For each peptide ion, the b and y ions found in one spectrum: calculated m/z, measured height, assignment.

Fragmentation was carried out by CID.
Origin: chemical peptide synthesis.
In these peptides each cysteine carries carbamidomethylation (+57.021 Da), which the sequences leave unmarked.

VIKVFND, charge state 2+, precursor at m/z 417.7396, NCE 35
622.320(1.00) y5 / 213.160(0.28) b2 / 494.225(0.08) y4 / 587.392(0.07) b5 / 735.404(0.07) y6
248.088(0.06) y2 / 351.221(0.06) b6²⁺ / 701.434(0.05) b6 / 395.156(0.04) y3 / 440.323(0.03) b4
134.045(0.02) y1 / 341.255(0.02) b3 / 368.205(0.01) y6²⁺

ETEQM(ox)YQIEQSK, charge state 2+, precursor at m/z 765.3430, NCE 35
1296.541(1.00) b10 / 700.822(0.45) y11²⁺ / 1168.483(0.37) b9 / 926.356(0.34) b7 / 604.330(0.25) y5
1042.487(0.18) y8 / 488.199(0.16) b4 / 234.145(0.10) y2 / 491.246(0.07) y4 / 585.777(0.06) y9²⁺
1039.440(0.06) b8 / 635.234(0.04) b5 / 650.298(0.04) y10²⁺ / 732.389(0.03) y6 / 798.297(0.03) b6
1170.546(0.03) y9 / 1383.573(0.03) b11 / 362.203(0.01) y3

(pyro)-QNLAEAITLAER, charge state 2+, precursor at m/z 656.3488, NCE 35
589.330(1.00) y5 / 723.367(0.66) b7 / 610.283(0.48) b6 / 773.452(0.46) y7 / 375.199(0.43) y3
702.414(0.39) y6 / 488.283(0.25) y4 / 539.246(0.24) b5 / 410.203(0.23) b4 / 824.415(0.20) b8
1008.536(0.20) b10 / 902.494(0.18) y8 / 304.162(0.16) y2 / 339.166(0.11) b3 / 937.499(0.11) b9
487.269(0.06) y9²⁺ / 1137.579(0.06) b11 / 600.833(0.04) y11²⁺ / 973.531(0.04) y9 / 543.811(0.03) y10²⁺

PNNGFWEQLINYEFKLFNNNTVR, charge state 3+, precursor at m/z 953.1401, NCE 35
1164.592(1.00) y18²⁺ / 1071.553(0.69) y17²⁺ / 977.516(0.56) y8 / 864.432(0.55) y7 / 1323.659(0.55) y21²⁺
886.460(0.44) y14²⁺ / 1266.637(0.42) y20²⁺ / 1238.126(0.32) y19²⁺ / 717.364(0.30) y6 / 1007.031(0.24) y16²⁺
829.918(0.22) y13²⁺ / 943.002(0.21) y15²⁺ / 1105.611(0.19) y9 / 691.365(0.18) y11²⁺ / 626.844(0.17) y10²⁺
1380.680(0.17) y22²⁺ / 772.896(0.15) y12²⁺ / 1381.722(0.15) y11 / 553.309(0.14) y9²⁺ / 1252.680(0.14) y10
845.358(0.13) b7 / 997.494(0.11) b16²⁺ / 1086.500(0.11) b9 / 716.315(0.10) b6 / 530.236(0.09) b5
1242.093(0.09) b20²⁺ / 1071.028(0.08) b17²⁺ / 1199.584(0.08) b10 / 489.278(0.07) y4 / 603.321(0.07) y5
1313.627(0.07) b11 / 1342.151(0.07) b22²⁺ / 973.416(0.06) b8 / 1292.616(0.06) b21²⁺ / 383.167(0.05) b4
940.952(0.05) b15²⁺ / 1128.050(0.05) b18²⁺ / 1605.733(0.05) b13 / 326.146(0.04) b3 / 1185.071(0.04) b19²⁺
1658.828(0.04) y13 / 359.186(0.03) y6²⁺ / 375.235(0.02) y3 / 1544.786(0.02) y12 / 1752.802(0.02) b14
1476.691(0.01) b12 / 1771.913(0.01) y14

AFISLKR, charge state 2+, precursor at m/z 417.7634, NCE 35
503.330(1.00) y4 / 616.414(0.93) y5 / 308.711(0.83) y5²⁺ / 219.113(0.49) b2 / 382.245(0.34) y6²⁺
175.119(0.14) y1 / 303.214(0.10) y2 / 332.197(0.08) b3 / 252.169(0.02) y4²⁺ / 532.313(0.02) b5
763.482(0.01) y6

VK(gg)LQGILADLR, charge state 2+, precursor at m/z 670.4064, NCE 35
998.599(1.00) y9 / 757.457(0.51) y7 / 288.203(0.50) y2 / 885.515(0.45) y8 / 587.351(0.37) y5
1052.610(0.31) b9 / 455.298(0.21) b3 / 753.462(0.20) b6 / 620.872(0.19) y10²⁺ / 342.214(0.16) b2
474.267(0.15) y4 / 866.546(0.13) b7 / 583.356(0.12) b4 / 403.230(0.11) y3 / 937.583(0.09) b8
700.435(0.07) y6 / 1165.694(0.04) b10 / 640.378(0.03) b5

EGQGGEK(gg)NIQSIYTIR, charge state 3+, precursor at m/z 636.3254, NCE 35
552.314(1.00) y4 / 752.430(0.93) y6 / 880.489(0.51) y7 / 796.923(0.31) y13²⁺ / 665.398(0.29) y5
578.273(0.26) b10²⁺ / 389.251(0.20) y3 / 514.244(0.20) b9²⁺ / 768.412(0.19) y12²⁺ / 675.380(0.16) y10²⁺
678.331(0.15) b12²⁺ / 497.290(0.13) y8²⁺ / 621.789(0.12) b11²⁺ / 440.748(0.11) y7²⁺ / 558.215(0.08) b6
739.902(0.07) y11²⁺ / 800.353(0.07) b7 / 554.311(0.06) y9²⁺ / 1027.480(0.06) b9 / 759.863(0.05) b13²⁺
288.203(0.04) y2 / 376.719(0.04) y6²⁺ / 914.396(0.04) b8 / 315.130(0.03) b3 / 429.173(0.03) b5
810.387(0.03) b14²⁺ / 860.952(0.03) y14²⁺ / 993.573(0.03) y8 / 276.661(0.02) y4²⁺ / 333.203(0.02) y5²⁺
372.151(0.02) b4 / 457.702(0.02) b8²⁺ / 889.463(0.02) y15²⁺ / 400.680(0.01) b7²⁺ / 866.929(0.01) b15²⁺

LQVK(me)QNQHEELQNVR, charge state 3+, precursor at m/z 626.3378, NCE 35
818.432(1.00) y13²⁺ / 560.299(0.92) b9²⁺ / 758.416(0.86) y6 / 887.458(0.86) y7 / 512.762(0.54) y8²⁺
853.489(0.41) b7 / 495.778(0.39) b8²⁺ / 768.898(0.37) y12²⁺ / 516.289(0.27) y4 / 681.362(0.23) b11²⁺
242.150(0.22) b2 / 802.413(0.21) b13²⁺ / 745.392(0.19) b12²⁺ / 1024.517(0.15) y8 / 611.388(0.12) b5
388.230(0.11) y3 / 725.430(0.10) b6 / 851.947(0.09) b14²⁺ / 427.248(0.06) b7²⁺ / 882.461(0.06) y14²⁺
990.548(0.06) b8 / 274.187(0.04) y2 / 341.218(0.04) b3 / 629.373(0.04) y5 / 697.842(0.03) y11²⁺
363.219(0.02) b6²⁺ / 483.329(0.02) b4 / 576.791(0.02) y9²⁺ / 258.648(0.01) y4²⁺ / 633.813(0.01) y10²⁺

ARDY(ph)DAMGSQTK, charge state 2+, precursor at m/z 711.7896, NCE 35
701.229(1.00) b5 / 722.350(0.77) y7 / 903.307(0.73) b7 / 520.273(0.41) y5 / 1175.419(0.36) b10
960.328(0.32) b8 / 772.266(0.26) b6 / 651.313(0.21) y6 / 676.271(0.19) y11²⁺ / 1195.434(0.19) y10
1080.407(0.15) y9 / 248.160(0.13) y2 / 1276.466(0.13) b11 / 1047.360(0.11) b9 / 638.737(0.10) b11²⁺
463.251(0.09) y4 / 228.146(0.06) b2 / 524.184(0.06) b9²⁺ / 343.172(0.05) b3 / 376.219(0.04) y3
586.202(0.04) b4 / 837.377(0.04) y8 / 452.157(0.03) b7²⁺ / 480.668(0.03) b8²⁺ / 326.160(0.02) y6²⁺
540.707(0.02) y9²⁺ / 588.213(0.02) b10²⁺ / 598.220(0.02) y10²⁺